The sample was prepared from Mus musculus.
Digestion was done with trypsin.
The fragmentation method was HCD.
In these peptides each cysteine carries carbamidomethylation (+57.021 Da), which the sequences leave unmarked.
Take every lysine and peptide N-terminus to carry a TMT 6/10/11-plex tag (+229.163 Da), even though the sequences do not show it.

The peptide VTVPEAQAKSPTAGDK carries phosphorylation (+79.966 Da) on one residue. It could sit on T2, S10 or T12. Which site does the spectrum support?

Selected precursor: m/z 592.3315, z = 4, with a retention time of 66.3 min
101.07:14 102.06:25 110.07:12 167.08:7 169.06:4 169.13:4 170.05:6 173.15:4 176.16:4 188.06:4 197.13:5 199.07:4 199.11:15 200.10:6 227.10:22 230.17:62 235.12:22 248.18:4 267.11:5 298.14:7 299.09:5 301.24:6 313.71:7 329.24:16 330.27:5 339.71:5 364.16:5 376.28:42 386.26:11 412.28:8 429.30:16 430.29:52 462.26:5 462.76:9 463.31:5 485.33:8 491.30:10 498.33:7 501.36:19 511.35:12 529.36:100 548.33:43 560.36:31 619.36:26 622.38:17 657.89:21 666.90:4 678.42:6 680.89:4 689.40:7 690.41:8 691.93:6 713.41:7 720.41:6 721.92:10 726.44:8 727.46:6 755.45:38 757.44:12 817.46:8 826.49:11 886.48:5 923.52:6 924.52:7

The observation of y5+ at 720.41 and y6+ at 817.46 is consistent with S10 and inconsistent with T12. S10, not T2, is consistent with b2+ at 430.29, b3+ at 529.36 and b5+ at 755.45. The site is S10, that is, VTVPEAQAKS[Phospho]PTAGDK.

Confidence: secure, 99%
Peak assignments:
* 101.07 = immonium Q
* 102.06 = immonium E
* 169.13 = int. VP-CO
* 197.13 = int. VP
* 199.11 = int. PT
* 200.10 = int. AQ
* 227.10 = int. PE
* 230.17 = cleaved tag
* 298.14 = int. PEA
* 301.24 = a1+
* 329.24 = b1+
* 376.28 = y1+
* 412.28 = b2-H2O+
* 429.30 = int. AK
* 430.29 = b2+
* 491.30 = y2+
* 501.36 = a3+
* 511.35 = b3-H2O+
* 529.36 = b3+
* 548.33 = y3+
* 619.36 = y4+
* 622.38 = y8-H3PO4++
* 657.89 = y9-H3PO4++
* 691.93 = b9++
* 720.41 = y5+
* 721.92 = y10-H3PO4++
* 726.44 = b10-H3PO4++
* 727.46 = a5+
* 755.45 = b5+
* 757.44 = y11-H3PO4++
* 817.46 = y6+
* 826.49 = b6+
* 886.48 = y7-H3PO4+